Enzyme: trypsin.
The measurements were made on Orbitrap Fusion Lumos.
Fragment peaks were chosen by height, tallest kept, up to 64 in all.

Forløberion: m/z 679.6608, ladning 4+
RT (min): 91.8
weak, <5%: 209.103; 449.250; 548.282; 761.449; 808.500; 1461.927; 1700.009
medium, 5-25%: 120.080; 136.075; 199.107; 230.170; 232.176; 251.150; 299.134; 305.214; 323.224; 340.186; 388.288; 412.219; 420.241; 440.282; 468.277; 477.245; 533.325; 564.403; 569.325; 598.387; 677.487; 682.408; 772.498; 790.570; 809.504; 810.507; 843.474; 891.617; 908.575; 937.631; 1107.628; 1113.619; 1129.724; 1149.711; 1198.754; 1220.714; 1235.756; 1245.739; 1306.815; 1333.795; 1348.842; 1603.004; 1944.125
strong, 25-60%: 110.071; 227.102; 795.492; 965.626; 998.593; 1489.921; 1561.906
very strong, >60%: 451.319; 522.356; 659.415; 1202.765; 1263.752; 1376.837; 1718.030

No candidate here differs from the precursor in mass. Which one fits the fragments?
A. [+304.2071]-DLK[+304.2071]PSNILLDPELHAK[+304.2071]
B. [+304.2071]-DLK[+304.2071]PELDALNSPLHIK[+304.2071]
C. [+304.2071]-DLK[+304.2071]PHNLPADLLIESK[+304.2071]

Answer: A

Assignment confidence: 99%
Labelled peaks: 451.319 y1, 659.415 y3, 522.356 y2, 1263.752 b6, 1718.030 b10, 1376.837 b7, 998.593 y6, 965.626 b3, 1489.921 b8, 110.071 immonium H, 227.102 int. PE, 1348.842 a7, 305.214 tag ion, 772.498 y4, 420.241 b1, 1603.004 b9, 199.107 int. PE-CO, 340.186 int. PEL, 1944.125 b12, 251.150 int. LH, 533.325 b2, 1235.756 a6, 1113.619 y7, 1149.711 b5, 937.631 a3, 477.245 int. PELH, 412.219 int. PSNI, 299.134 int. PSN, 1245.739 b6-H2O, 1461.927 a8, 548.282 int. PELHA, 1700.009 b10-H2O, 209.103 int. HA